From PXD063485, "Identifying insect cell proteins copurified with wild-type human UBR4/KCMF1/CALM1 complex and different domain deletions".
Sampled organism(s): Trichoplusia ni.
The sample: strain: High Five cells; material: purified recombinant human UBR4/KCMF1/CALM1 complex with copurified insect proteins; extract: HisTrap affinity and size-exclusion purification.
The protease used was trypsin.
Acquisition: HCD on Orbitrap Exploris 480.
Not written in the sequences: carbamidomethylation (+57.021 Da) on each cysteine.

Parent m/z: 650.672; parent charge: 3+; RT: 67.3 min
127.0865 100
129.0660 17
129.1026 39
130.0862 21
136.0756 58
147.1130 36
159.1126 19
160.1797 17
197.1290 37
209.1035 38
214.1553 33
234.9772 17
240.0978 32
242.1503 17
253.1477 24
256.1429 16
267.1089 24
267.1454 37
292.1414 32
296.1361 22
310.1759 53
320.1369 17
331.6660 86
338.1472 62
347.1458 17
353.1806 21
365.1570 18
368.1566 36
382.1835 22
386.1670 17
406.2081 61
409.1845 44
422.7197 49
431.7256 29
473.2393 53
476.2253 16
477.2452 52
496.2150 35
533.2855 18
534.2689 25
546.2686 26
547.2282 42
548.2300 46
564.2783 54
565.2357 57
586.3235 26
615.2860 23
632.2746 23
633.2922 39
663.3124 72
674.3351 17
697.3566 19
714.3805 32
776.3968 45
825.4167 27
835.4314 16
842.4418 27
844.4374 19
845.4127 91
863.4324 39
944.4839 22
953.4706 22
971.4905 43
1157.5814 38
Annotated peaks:
y1+: 147.1130
y2+: 310.1759
y3+: 473.2393
y4+: 586.3235
y5+: 714.3805
y6+: 842.4418
y7+: 971.4905
y9+: 1157.5814
b2+: 242.1503
y1-H2O+: 129.1026
y1-NH3+: 130.0862
y5-NH3+: 697.3566
y6-NH3+: 825.4167
y7-H2O+: 953.4706
y7-H2O++: 477.2452
b5-H2O+: 533.2855
b5-NH3+: 534.2689
b5-H2O++: 267.1454
b6-NH3+: 663.3124
b6-H2O++: 331.6660
b7-NH3+: 776.3968
b8-NH3+: 863.4324
b8-H2O++: 431.7256
b10-NH3++: 546.2686
b12-NH3++: 674.3351
a2+: 214.1553
internal HE: 267.1089
internal THE: 368.1566
internal EQQ: 386.1670
imm. Y: 136.0756
Likeliest peptide: QLATHELSVEQQLYYK (confidence 0.99)
Calculated mass: 1948.9894 Da
Intensity explained: 48%
Protein match: Transcription initiation factor TFIID subunit 6 (LOC113492730, A0A7E5VCY3)
Residues: 196-211
Taxon: Trichoplusia ni
Precursor neutral mass: 1948.994 Da
Residues the ladder does not order: Q1-L2, A3-L7, S8-V9